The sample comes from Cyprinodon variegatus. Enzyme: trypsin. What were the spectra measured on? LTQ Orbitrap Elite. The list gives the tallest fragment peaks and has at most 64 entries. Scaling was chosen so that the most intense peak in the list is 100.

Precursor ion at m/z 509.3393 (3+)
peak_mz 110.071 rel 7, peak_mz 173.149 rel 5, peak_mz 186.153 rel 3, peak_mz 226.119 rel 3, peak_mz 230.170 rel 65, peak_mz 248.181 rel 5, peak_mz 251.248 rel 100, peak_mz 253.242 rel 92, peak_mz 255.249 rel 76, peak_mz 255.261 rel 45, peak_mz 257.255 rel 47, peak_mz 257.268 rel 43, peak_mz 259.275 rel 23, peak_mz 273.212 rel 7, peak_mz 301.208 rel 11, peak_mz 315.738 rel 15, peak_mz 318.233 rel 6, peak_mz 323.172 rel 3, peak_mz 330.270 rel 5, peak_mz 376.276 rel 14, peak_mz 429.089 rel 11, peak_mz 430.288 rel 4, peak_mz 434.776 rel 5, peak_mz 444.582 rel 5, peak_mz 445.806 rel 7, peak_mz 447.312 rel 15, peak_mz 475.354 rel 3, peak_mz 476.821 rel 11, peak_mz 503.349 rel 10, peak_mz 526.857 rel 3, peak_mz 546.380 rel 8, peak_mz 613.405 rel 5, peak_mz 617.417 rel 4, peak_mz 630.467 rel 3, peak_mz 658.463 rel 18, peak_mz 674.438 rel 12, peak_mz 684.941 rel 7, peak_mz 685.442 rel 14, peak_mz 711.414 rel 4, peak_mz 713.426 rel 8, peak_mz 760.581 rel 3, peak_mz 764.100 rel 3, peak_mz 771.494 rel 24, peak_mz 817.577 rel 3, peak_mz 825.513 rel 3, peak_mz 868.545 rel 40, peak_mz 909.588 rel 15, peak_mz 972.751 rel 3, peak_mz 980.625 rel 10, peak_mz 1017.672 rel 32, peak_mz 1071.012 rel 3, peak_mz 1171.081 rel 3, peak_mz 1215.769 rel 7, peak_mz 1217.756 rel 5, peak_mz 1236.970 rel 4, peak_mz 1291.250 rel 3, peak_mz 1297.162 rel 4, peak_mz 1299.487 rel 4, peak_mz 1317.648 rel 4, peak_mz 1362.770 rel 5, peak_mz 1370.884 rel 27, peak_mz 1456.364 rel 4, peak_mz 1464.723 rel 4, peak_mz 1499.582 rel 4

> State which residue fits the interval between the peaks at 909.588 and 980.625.
Peak-to-peak difference 71.037; matches alanine (A), residue mass 71.037.

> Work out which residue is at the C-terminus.
Lysine, i.e. K.

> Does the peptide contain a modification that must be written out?
The answer is yes: a TMT 6/10/11-plex tag on the N-terminus, a TMT 6/10/11-plex tag on K2 and a TMT 6/10/11-plex tag on K9.

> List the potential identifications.
(tmt)-AK(tmt)PPGAVAK(tmt) - almost certain, 99%

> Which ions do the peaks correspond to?
y(1)+ (376.28); y(2)+ (447.31); y(3)+ (546.38); y(4)+ (617.42); y(5)+ (674.44); y(6)+ (771.49); y(7)+ (868.55); y(7)++ (434.78); y(8)++ (613.41); b(1)+ (301.21); b(2)+ (658.46); b(5)+ (909.59); b(6)+ (980.63); y(2)-NH3+ (430.29); a(1)+ (273.21); a(2)+ (630.47); internal-PGA (226.12); internal-PPGA (323.17); cleaved tag (230.17)

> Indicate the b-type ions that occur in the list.
b1, b2, b5 and b6.

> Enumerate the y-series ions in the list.
y1, y2, y3, y4, y5, y6, y7 and y8.